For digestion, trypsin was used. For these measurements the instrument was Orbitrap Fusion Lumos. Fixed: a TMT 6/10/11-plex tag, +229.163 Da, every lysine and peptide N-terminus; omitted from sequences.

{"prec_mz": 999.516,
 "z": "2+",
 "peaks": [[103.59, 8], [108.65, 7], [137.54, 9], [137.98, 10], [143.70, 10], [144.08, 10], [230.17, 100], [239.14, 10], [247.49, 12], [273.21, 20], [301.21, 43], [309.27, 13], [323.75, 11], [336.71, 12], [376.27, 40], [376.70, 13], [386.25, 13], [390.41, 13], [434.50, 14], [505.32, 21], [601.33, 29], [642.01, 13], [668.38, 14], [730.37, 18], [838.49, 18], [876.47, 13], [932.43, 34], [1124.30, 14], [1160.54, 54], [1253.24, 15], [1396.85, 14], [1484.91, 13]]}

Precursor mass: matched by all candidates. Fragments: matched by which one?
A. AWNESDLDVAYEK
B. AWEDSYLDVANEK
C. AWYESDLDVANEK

The answer is A.

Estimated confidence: very strong
Fragment assignments: 230.17 cleaved tag | 273.21 a1 | 301.21 b1 | 376.27 y1 | 505.32 y2 | 601.33 b3 | 668.38 y3 | 730.37 b4 | 838.49 y5 | 932.43 b6 | 1160.54 b8